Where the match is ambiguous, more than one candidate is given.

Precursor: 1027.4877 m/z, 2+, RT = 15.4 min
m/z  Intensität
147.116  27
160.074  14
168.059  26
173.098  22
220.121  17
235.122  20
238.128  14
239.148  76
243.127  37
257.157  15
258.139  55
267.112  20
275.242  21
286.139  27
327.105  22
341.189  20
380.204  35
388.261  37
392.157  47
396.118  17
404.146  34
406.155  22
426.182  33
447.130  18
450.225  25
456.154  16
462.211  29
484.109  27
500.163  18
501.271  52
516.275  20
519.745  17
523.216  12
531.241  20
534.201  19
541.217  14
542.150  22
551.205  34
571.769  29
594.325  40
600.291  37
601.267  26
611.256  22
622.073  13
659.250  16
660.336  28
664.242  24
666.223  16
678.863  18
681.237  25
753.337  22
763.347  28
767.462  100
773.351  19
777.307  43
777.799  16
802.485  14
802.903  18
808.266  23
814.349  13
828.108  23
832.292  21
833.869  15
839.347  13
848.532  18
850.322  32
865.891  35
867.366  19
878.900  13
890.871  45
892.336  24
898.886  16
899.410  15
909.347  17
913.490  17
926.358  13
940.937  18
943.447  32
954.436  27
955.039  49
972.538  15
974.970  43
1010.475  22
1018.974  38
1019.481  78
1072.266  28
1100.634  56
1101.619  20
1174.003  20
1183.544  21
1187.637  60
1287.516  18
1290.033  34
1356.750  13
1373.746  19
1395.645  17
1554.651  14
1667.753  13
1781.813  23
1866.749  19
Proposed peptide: SSDNNYWSPHVHELLQK, 0.99
Modified residues: none | Chemical formula: C91H132N26O29 | Monoisotopic mass: 2052.9654 Da | Protein match: Multiple inositol polyphosphate phosphatase 1 (LOC724619, A0A7M7MSW0) | Position in protein: 106-122
Fragment matches:
  147.12 y1
  257.16 y2-H2O
  258.14 y2-NH3
  388.26 y3
  392.16 internal NNY
  404.15 b4
  500.16 b5-H2O
  594.33 y10^2
  600.29 internal PHVHE
  664.24 b6-NH3
  678.86 y11-NH3^2
  681.24 b6
  767.46 y6
  777.31 b13^2
  777.80 b13^2 M+1
  833.87 b14^2
  848.53 y7-H2O
  850.32 b7-NH3
  954.44 b16^2
  974.97 y16-H2O^2
  1018.97 parent-NH3^2
  1019.48 parent-NH3^2 M+1
  1100.63 y9
  1187.64 y10
  1287.52 b11
  1356.75 y11-NH3
  1373.75 y11

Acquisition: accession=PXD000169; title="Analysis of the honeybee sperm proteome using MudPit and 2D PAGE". The sample was sourced from Apis mellifera. Sample conditions: material: sperm; time: adult male, 2-3 weeks after emergence; method: MudPIT, strong cation exchange then C18, Agilent QTOF. Digestion protease: trypsin.